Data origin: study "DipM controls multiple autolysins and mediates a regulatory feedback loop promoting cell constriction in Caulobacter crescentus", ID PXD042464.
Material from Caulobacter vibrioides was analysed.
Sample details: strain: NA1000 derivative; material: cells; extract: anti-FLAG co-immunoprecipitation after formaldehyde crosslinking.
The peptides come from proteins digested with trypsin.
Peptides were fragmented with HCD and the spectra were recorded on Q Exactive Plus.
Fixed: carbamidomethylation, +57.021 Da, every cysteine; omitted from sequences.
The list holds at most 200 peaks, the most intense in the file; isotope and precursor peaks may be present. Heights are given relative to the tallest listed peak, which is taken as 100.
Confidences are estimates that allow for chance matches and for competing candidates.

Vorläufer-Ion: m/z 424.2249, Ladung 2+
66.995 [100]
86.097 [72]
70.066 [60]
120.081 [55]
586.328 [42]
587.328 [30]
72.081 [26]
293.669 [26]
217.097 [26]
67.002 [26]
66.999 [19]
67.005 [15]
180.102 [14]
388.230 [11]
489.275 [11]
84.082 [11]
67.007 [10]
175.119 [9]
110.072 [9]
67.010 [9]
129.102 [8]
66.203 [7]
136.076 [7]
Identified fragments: 70.07 P immonium | 120.08 F immonium | 586.33 y6 | 587.33 y6 M+1 | 293.67 y6^2+ | 388.23 y4 | 489.28 y5 | 175.12 y1
ID: FNPTAAAR (confidence 0.99)
Modifications: none
Precursor mass error: +0.5 ppm
Matched intensity: 40%
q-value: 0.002